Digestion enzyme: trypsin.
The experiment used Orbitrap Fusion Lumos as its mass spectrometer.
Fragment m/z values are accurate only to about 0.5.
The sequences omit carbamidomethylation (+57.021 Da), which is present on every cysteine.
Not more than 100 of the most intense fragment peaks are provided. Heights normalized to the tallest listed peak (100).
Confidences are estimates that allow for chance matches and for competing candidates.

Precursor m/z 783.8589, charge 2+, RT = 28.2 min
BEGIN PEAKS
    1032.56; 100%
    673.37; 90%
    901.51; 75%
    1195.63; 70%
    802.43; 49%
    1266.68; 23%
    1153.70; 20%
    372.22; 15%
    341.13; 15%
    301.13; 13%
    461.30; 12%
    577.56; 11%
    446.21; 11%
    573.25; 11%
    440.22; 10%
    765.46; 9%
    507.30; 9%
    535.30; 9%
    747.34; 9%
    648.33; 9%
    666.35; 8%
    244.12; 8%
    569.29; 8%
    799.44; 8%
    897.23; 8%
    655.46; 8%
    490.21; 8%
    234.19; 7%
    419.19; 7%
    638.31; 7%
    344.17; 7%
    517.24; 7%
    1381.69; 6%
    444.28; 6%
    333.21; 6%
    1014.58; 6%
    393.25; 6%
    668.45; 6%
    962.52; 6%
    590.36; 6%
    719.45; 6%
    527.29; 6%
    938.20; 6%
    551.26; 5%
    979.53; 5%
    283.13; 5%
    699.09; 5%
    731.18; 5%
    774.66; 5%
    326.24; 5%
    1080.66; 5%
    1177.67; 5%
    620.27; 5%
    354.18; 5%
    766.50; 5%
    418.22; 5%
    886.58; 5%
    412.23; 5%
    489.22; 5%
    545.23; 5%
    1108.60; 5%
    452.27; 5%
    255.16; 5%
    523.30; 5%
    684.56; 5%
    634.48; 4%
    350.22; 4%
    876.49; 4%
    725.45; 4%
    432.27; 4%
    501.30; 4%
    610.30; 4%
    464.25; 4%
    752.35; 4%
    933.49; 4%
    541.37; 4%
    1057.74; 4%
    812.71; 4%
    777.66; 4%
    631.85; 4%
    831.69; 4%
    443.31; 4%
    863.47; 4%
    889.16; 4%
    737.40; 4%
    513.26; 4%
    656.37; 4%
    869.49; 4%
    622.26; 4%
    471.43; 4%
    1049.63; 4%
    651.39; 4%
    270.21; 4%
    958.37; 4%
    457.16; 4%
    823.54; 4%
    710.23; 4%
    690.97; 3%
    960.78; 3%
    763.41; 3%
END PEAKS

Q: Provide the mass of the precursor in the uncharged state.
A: The value is 1565.703 Da, the product of (m/z − 1.00728) and 2.

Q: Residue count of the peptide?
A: The peptide has 15 residues.

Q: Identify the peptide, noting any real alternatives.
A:
#1 GAGDAYMVEPDQVSK, probability 0.99

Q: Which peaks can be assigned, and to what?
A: 234.19 y2, 333.21 y3, 461.30 y4, 673.37 y6, 802.43 y7, 901.51 y8, 1032.56 y9, 1195.63 y10, 1266.68 y11, 1381.69 y12, 301.13 b4, 372.22 b5, 535.30 b6, 666.35 b7, 765.46 b8, 443.31 y4-H2O, 444.28 y4-NH3, 655.46 y6-H2O, 1014.58 y9-H2O, 1177.67 y10-H2O, 283.13 b4-H2O, 354.18 b5-H2O, 517.24 b6-H2O, 648.33 b7-H2O, 747.34 b8-H2O, 876.49 b9-H2O, 344.17 a5, 507.30 a6, 638.31 a7, 737.40 a8, 766.50 b8 isotope

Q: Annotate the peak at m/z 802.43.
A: The ion observed at m/z 802.43 is y7. It represents the last 7 residues (EPDQVSK), charge 1+.

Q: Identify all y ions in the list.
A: y2, y3, y4, y6, y7, y8, y9, y10, y11 and y12.

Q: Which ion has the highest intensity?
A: That peak, m/z 1032.56, is y9: the last 9 residues (MVEPDQVSK), charge 1+.

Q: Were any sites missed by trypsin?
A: There are none.